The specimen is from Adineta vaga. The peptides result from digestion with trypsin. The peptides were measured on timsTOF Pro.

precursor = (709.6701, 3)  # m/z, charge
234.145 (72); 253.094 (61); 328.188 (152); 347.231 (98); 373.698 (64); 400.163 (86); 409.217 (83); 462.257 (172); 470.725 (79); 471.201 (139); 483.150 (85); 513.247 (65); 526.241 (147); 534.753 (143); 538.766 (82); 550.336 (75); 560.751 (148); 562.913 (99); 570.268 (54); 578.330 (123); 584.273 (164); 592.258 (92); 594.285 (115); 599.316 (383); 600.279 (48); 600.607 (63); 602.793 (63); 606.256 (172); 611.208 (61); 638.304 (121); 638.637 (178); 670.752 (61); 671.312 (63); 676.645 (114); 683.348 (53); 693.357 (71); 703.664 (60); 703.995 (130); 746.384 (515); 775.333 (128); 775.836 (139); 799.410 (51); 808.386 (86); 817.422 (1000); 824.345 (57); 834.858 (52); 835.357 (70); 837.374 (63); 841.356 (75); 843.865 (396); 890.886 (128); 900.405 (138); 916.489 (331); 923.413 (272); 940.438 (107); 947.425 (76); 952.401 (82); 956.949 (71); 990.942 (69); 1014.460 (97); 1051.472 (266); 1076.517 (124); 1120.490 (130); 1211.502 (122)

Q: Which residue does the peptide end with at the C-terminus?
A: Lysine (K).

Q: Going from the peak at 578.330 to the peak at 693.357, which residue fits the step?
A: For a gap of 115.027, the match is aspartate (D), with residue mass 115.027.

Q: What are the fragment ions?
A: 234.15 [y2] | 347.23 [y3] | 462.26 [y4] | 599.32 [y5] | 746.38 [y6] | 373.70 [y6++] | 817.42 [y7] | 409.22 [y7++] | 916.49 [y8] | 1076.52 [y9] | 538.77 [y9++] | 602.79 [y10++] | 775.33 [y13++] | 843.87 [y14++] | 900.41 [y15++] | 600.61 [y15+++] | 956.95 [y16++] | 638.30 [y16+++] | 1014.46 [y17++] | 676.65 [y17+++] | 328.19 [b3] | 578.33 [b5] | 693.36 [b6] | 808.39 [b7] | 923.41 [b8] | 1051.47 [b9] | 526.24 [b9++] | 1211.50 [b10] | 606.26 [b10++] | 890.89 [b15++] | 947.43 [b16++] | 990.94 [b17++] | 799.41 [y7-H2O] | 594.29 [y10-NH3++] | 834.86 [y14-H2O++] | 835.36 [y14-NH3++] | 550.34 [a5] | 703.66 [precursor-H2O+++] | 704.00 [precursor-NH3+++] | 253.09 [int HD] | 400.16 [int FHD] | 471.20 [int AFHD] | 483.15 [int HDDD] | 513.25 [int FHDI] | 638.64 [y16+++ M+1] | 775.84 [y13++ M+1]

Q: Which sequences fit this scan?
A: VDLIHDDDQC(cam)VAFHDISK (confidence 99%)